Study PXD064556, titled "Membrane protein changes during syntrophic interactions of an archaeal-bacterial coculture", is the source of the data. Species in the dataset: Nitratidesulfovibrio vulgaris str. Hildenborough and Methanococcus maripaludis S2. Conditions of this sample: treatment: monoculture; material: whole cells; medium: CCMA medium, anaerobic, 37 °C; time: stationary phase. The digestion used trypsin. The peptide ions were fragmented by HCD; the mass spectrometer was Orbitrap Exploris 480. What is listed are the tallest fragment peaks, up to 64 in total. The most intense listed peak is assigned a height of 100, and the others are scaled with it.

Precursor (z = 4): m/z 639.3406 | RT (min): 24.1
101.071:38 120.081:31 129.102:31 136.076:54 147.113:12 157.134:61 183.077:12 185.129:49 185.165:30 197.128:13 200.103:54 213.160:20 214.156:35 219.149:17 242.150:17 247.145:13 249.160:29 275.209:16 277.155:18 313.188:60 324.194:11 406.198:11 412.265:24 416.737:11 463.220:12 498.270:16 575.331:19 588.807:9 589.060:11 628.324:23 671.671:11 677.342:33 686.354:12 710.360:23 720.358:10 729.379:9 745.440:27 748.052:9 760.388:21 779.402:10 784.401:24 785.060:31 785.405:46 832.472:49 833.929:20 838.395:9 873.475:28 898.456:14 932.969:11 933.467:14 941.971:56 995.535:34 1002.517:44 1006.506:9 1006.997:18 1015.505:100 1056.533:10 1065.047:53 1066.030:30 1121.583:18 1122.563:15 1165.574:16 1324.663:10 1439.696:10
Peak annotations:
147.113	y1
275.209	y2
412.265	y3
575.331	y4
745.440	y6
832.472	y7
416.737	y7(2+)
995.535	y8
498.270	y8(2+)
1324.663	y12
1439.696	y13
720.358	y13(2+)
784.401	y14(2+)
833.929	y15(2+)
898.456	y16(2+)
941.971	y17(2+)
628.324	y17(3+)
1015.505	y18(2+)
677.342	y18(3+)
1065.047	y19(2+)
710.360	y19(3+)
1121.583	y20(2+)
748.052	y20(3+)
185.129	b2
313.188	b3
129.102	y1-18
932.969	y17-18(2+)
933.467	y17-17(2+)
1006.506	y18-18(2+)
1006.997	y18-17(2+)
1056.533	y19-17(2+)
157.134	a2
185.165	int IV-28
200.103	int AQ
213.160	int IV
214.156	int QI-28
219.149	int VF-28
242.150	int QI
247.145	int VF
249.160	int IY-28
277.155	int IY
463.220	int VFSE
101.071	immonium Q
120.081	immonium F
136.076	immonium Y
Proposed sequence: IAQIVFSEVKDGNGTYSGIYHKK
Estimated confidence: 0.99
Intensity explained: 78%
Cleavages seen: 17 of 22
Species: Methanococcus maripaludis